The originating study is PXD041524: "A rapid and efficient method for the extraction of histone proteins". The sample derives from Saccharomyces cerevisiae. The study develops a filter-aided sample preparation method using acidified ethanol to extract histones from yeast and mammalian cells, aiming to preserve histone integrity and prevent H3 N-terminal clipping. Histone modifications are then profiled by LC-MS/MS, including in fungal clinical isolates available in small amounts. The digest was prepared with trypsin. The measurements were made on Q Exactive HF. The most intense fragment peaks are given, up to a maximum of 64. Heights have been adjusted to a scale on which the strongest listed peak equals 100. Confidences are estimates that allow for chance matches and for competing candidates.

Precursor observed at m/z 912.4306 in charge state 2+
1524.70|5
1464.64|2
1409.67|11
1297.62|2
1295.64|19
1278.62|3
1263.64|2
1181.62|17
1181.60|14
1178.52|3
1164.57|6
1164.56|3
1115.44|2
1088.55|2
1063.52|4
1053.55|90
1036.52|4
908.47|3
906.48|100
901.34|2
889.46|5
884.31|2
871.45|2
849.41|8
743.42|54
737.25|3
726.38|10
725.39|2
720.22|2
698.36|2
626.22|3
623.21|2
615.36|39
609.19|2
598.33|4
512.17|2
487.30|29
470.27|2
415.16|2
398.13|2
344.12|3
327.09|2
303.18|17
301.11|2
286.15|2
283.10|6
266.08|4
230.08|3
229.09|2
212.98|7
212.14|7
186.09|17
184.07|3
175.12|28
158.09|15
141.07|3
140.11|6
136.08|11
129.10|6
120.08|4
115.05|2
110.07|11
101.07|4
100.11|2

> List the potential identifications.
NANDNNQFYQQK[Propionyl]QR
Conf.: strong

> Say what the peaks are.
906.48	y_6
1053.55	y_7
743.42	y_5
615.36	y_4
487.30	y_3
175.12	y_1
1295.64	y_9
1181.62	y_8
303.18	y_2
186.09	b_2
158.09	a_2
1409.67	y_10
136.08	imm(Y)
726.38	y_5-17
1164.57	y_8-17
283.10	b_3-17
889.46	y_6-17
1524.70	y_11
120.08	imm(F)
598.33	y_4-17
1036.52	y_7-17
101.07	imm(Q)
1278.62	y_9-17
344.12	int NDN
230.08	int ND
626.22	b_6-17
415.16	b_4
901.34	b_8-17
512.17	b_5-17
301.11	int AND
229.09	int NN
398.13	b_4-17
470.27	y_3-17
286.15	y_2-17

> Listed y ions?
y1, y2, y3, y4, y5, y6, y7, y8, y9, y10 and y11.

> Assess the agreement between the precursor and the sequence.
Expected m/z 912.4246; deviation +6.6 ppm.

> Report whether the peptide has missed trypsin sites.
Zero.

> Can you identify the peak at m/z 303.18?
Ion: y_2. m/z: 303.18. Corresponds to the last 2 residues (QR), charge 1+.